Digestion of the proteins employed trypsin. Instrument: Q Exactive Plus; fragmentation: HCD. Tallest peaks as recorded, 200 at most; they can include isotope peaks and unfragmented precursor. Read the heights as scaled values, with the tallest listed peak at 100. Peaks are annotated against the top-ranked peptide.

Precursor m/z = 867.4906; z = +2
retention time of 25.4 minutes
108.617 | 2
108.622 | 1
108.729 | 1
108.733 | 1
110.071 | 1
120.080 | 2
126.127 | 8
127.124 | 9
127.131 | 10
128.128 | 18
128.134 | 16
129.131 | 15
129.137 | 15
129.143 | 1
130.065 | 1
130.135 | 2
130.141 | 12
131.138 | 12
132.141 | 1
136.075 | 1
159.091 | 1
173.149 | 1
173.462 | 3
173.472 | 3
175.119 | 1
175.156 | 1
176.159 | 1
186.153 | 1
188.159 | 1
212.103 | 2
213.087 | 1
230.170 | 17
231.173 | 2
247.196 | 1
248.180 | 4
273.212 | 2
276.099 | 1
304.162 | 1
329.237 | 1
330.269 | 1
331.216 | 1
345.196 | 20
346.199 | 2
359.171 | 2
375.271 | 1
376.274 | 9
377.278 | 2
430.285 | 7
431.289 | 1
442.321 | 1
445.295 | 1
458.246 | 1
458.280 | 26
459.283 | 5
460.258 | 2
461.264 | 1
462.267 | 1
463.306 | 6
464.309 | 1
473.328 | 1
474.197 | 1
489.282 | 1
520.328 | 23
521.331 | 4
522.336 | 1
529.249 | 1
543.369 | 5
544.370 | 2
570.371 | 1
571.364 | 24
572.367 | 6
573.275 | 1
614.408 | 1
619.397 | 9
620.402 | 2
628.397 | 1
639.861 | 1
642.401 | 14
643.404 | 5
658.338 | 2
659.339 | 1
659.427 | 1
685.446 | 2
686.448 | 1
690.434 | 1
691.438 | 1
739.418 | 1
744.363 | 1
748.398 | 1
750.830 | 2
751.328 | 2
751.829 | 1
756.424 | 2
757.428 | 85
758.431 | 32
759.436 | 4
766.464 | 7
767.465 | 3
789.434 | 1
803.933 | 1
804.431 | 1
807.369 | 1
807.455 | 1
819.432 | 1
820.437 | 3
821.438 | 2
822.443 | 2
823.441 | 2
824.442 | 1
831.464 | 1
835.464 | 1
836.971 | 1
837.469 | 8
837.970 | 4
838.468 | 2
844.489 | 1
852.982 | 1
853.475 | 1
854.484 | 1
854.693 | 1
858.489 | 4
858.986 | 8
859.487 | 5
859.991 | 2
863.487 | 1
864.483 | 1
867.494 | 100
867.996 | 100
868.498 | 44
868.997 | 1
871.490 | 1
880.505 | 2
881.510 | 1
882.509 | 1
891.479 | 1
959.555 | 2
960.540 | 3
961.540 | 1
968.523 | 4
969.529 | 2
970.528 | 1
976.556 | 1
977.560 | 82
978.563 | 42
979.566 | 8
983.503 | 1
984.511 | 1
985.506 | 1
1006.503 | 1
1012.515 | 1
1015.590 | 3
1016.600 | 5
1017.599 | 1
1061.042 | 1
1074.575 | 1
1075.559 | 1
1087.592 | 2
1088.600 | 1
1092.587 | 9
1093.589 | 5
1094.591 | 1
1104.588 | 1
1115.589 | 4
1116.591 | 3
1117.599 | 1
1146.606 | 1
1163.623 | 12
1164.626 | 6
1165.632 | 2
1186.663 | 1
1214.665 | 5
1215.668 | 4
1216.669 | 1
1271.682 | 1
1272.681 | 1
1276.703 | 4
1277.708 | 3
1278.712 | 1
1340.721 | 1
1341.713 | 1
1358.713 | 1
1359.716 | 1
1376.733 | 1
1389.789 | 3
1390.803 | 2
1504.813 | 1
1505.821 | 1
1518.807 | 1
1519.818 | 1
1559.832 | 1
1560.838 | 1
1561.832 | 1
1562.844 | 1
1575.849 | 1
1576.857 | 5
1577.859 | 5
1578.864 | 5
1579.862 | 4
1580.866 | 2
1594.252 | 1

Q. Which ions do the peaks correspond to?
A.
mz,ion
376.274,y1 +K(tmt)
463.306,y2 +S
520.328,y3 +G
619.397,y4 +V
766.464,y5 +F
880.505,y6 +N
977.560,y7 +P
489.282,y7^2+
1092.587,y8 +D
1163.623,y9 +A
1276.703,y10 +I
1389.789,y11 +L
345.196,b1 +(tmt)-D
458.280,b2 +L
571.364,b3 +I
642.401,b4 +A
757.428,b5 +D
854.484,b6 +P
968.523,b7 +N
1115.589,b8 +F
1214.665,b9 +V
1271.682,b10 +G
1358.713,b11 +S
445.295,y2-18
863.487,y6-17
959.555,y7-18
960.540,y7-17
1074.575,y8-18
1075.559,y8-17
1146.606,y9-17
739.418,b5-18
430.285,a2
543.369,a3
614.408,a4
1087.592,a8
1186.663,a9
858.489,precursor-18^2+
858.986,precursor-17^2+
867.494,precursor^2+
212.103,internal-PN
213.087,internal-DP
359.171,internal-PNF
474.197,internal-DPNF
120.080,imm. F
230.170,whole tag
126.127,reporter
127.124,reporter
127.131,reporter
128.128,reporter
128.134,reporter
129.131,reporter
129.137,reporter
129.143,reporter
130.135,reporter
130.141,reporter
131.138,reporter
132.141,reporter 13C
231.173,whole tag 13C
346.199,b1 13C
377.278,y1 13C
431.289,a2 13C
459.283,b2 13C
464.309,y2 13C
521.331,y3 13C
522.336,y3 13C2
544.370,a3 13C
572.367,b3 13C
620.402,y4 13C
643.404,b4 13C
758.431,b5 13C
759.436,b5 13C2
767.465,y5 13C
859.487,precursor-17^2+ 13C
859.991,precursor-17^2+ 13C2
864.483,y6-17 13C
867.996,precursor^2+ 13C
868.498,precursor^2+ 13C2
868.997,precursor^2+ 13C3
881.510,y6 13C
882.509,y6 13C2
961.540,y7-17 13C
969.529,b7 13C
970.528,b7 13C2
978.563,y7 13C
979.566,y7 13C2
1088.600,a8 13C
1093.589,y8 13C
1094.591,y8 13C2
1116.591,b8 13C
1117.599,b8 13C2
1164.626,y9 13C
1165.632,y9 13C2
1215.668,b9 13C
1216.669,b9 13C2
1272.681,b10 13C
1277.708,y10 13C
1278.712,y10 13C2
1359.716,b11 13C
1390.803,y11 13C

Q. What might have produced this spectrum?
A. (tmt)-DLIADPNFVGSK(tmt) (confident)

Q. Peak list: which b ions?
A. b1, b2, b3, b4, b5, b6, b7, b8, b9, b10 and b11.

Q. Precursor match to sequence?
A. Calculation gives m/z 867.4955, hence an error of -5.7 ppm.

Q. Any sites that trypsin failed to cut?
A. There are none.